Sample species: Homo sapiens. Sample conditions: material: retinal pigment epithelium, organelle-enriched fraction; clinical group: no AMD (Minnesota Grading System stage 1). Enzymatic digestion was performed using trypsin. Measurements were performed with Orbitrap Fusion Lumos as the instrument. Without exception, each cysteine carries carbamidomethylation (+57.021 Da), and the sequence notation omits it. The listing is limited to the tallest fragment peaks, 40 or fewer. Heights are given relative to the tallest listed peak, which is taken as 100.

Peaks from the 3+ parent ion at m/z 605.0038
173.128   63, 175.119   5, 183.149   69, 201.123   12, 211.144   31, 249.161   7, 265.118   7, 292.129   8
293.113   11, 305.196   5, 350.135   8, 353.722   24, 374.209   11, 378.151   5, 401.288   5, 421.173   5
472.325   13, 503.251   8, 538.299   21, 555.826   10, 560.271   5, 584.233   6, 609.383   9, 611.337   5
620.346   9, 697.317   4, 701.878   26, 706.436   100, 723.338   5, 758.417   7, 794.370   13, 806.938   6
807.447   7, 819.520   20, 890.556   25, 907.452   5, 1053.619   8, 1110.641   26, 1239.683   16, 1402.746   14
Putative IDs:
- TVPIYEGYALPHAILR	99%
PTMs: none
Formula: C86H133N21O22
Mass error: -2.1 ppm
Stretches of unproven order: T1-V2
Fragment assignments: 175.119 y1, 401.288 y3, 472.325 y4, 609.383 y5, 305.196 y5 2+, 706.436 y6, 353.722 y6 2+, 819.520 y7, 890.556 y8, 1053.619 y9, 1110.641 y10, 555.826 y10 2+, 1239.683 y11, 620.346 y11 2+, 1402.746 y12, 701.878 y12 2+, 758.417 y13 2+, 806.938 y14 2+, 538.299 y14 3+, 201.123 b2, 611.337 y11-H2O 2+, 173.128 a2, 183.149 int(PI-CO), 211.144 int(PI), 265.118 int(YE-CO), 292.129 int(GYA), 293.113 int(YE), 350.135 int(YEG), 374.209 int(PIY), 421.173 int(EGYA), 503.251 int(PIYE), 560.271 int(PIYEG), 723.338 int(PIYEGY)